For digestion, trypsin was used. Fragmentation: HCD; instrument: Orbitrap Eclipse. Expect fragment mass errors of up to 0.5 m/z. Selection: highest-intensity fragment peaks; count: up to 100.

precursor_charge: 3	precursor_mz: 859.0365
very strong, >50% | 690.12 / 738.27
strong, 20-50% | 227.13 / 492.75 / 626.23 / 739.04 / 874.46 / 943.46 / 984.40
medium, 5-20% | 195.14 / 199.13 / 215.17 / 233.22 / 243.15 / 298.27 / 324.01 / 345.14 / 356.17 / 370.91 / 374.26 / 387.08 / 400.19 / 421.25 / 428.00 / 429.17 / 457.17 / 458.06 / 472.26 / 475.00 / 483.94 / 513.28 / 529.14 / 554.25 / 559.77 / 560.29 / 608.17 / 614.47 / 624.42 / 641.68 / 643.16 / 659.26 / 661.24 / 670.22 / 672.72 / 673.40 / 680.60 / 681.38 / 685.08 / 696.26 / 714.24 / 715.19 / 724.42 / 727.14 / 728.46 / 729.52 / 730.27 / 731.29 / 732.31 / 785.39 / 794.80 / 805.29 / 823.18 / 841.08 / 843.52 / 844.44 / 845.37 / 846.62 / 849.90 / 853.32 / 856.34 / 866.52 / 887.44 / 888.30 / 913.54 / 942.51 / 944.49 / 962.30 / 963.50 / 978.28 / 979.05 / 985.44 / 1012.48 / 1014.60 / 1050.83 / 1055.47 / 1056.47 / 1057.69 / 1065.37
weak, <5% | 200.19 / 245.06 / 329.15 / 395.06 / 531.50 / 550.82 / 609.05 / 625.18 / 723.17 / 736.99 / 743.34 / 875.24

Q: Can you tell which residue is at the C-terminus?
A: Residue: leucine or isoleucine (L/I).

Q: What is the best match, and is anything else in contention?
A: ELMTPAAC(cam)PEPPPEAPSDGDHDEL - very strong

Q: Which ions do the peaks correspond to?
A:
* 215.17 = a2
* 243.15 = b2
* 356.17 = b3-H2O
* 374.26 = b3
* 457.17 = b4-H2O
* 492.75 = y9^2
* 513.28 = y4
* 554.25 = b5-H2O
* 690.12 = y13^2
* 714.24 = b7
* 738.27 = y14^2
* 856.34 = b8-H2O
* 874.46 = b8
* 887.44 = y8
* 943.46 = a9
* 984.40 = y9
* 985.44 = y9 iso1
* 1050.83 = y20^2
* 1055.47 = y10

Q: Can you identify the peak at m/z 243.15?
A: The signal at m/z 243.15 is annotated b2: the first 2 residues (EL), charge 1+.

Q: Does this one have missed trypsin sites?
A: Zero missed sites.

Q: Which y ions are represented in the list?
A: y4, y8, y9, y10, y13, y14 and y20.